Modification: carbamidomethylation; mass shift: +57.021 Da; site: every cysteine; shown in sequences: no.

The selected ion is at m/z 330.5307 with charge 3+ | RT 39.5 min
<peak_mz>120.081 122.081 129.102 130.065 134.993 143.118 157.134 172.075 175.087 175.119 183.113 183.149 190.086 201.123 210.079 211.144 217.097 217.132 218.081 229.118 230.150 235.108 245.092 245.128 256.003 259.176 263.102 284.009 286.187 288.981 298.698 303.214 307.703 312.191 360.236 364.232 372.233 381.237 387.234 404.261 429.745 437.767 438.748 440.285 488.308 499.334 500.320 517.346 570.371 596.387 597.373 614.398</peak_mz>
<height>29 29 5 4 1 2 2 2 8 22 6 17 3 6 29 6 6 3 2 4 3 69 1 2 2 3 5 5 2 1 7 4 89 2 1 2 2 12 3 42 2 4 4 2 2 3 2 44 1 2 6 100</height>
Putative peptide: LDFPLTKR
Est. probability: 0.99
Mass error: -0.3 ppm | Matched intensity: 81% | Precursor neutral mass: 988.570 Da | Residues whose order the peaks leave open: none
Interpreted peaks: 120.081 = immonium F, 175.119 = y1, 183.149 = PL-CO internal, 201.123 = a2, 211.144 = PL internal, 217.132 = FP-CO internal, 229.118 = b2, 230.150 = TK internal, 235.108 = DF-CO internal, 245.128 = FP internal, 259.176 = y4(2+), 263.102 = DF internal, 286.187 = y2-NH3, 298.698 = y5-H2O(2+), 303.214 = y2, 307.703 = y5(2+), 312.191 = PLT internal, 372.233 = y6-H2O(2+), 381.237 = y6(2+), 387.234 = y3-NH3, 404.261 = y3, 429.745 = y7-H2O(2+), 438.748 = y7(2+), 440.285 = PLTK internal, 499.334 = y4-H2O, 500.320 = y4-NH3, 517.346 = y4, 596.387 = y5-H2O, 597.373 = y5-NH3, 614.398 = y5

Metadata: The biological material was derived from Homo sapiens. Peptides were produced with trypsin as the protease. The data were collected using HCD fragmentation.